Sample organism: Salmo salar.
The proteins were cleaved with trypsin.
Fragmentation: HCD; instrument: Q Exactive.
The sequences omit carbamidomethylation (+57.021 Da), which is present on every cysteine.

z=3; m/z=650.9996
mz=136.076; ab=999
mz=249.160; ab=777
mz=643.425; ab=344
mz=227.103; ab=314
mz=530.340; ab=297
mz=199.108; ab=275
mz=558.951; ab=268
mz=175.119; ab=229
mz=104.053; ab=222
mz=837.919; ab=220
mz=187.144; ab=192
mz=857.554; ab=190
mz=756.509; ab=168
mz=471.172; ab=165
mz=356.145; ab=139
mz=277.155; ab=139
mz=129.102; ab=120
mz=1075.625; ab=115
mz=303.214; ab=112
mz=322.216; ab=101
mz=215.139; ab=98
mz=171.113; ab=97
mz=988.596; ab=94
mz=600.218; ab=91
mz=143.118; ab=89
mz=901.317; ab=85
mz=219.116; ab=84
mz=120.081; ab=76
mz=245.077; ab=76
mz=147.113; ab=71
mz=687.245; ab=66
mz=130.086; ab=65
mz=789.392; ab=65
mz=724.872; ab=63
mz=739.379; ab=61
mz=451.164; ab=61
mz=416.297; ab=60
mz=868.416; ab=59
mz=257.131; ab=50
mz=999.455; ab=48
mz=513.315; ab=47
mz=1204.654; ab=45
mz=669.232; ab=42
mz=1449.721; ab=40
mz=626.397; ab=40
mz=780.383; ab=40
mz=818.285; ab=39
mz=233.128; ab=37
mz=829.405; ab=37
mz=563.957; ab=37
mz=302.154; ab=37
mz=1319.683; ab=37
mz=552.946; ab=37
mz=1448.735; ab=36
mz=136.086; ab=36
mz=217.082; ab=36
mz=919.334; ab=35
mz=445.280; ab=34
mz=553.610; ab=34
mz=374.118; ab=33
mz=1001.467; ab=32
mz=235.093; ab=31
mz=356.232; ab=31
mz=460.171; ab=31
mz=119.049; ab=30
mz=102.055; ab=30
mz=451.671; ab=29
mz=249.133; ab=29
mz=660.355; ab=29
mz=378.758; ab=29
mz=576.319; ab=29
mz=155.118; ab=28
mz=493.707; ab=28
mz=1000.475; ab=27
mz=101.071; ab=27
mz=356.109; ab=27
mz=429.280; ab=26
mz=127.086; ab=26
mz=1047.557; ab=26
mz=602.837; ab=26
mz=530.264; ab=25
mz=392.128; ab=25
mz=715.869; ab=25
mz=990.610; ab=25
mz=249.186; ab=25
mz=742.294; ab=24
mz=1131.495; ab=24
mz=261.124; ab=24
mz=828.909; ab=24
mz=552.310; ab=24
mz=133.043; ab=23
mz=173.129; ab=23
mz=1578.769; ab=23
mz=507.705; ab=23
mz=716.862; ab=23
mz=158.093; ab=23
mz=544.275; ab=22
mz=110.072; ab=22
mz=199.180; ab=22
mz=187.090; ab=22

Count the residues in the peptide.
It has 16 residues.

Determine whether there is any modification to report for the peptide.
None.

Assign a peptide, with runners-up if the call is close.
LYPEEDESMTILNIKR [almost certain, 99%]

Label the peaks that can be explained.
136.076 (imm Y) | 249.160 (a2) | 643.425 (y5) | 227.103 (internal PE) | 530.340 (y4) | 199.108 (internal PE-28) | 558.951 (y14^3) | 175.119 (y1) | 104.053 (imm M) | 837.919 (y14^2) | 187.144 (internal TI-28) | 857.554 (y7) | 756.509 (y6) | 471.172 (internal PEED) | 356.145 (internal PEE) | 277.155 (b2) | 1075.625 (y9) | 303.214 (y2) | 322.216 (y5^2) | 215.139 (internal TI) | 988.596 (y8) | 245.077 (internal ED) | 687.245 (internal PEEDES) | 789.392 (y13^2) | 724.872 (y12^2) | 416.297 (y3) | 513.315 (y4-17) | 1204.654 (y10) | 626.397 (y5-17) | 780.383 (y13-18^2) | 233.128 (internal YP-28) | 829.405 (y14-17^2) | 1319.683 (y11) | 1448.735 (y12) | 217.082 (internal ES) | 374.118 (internal EED) | 102.055 (imm E) | 660.355 (y11^2) | 378.758 (y6^2) | 356.109 (internal EED-18) | 429.280 (y7^2) | 602.837 (y10^2) | 715.869 (y12-18^2) | 261.124 (internal YP) | 828.909 (y14-18^2) | 158.093 (y1-17)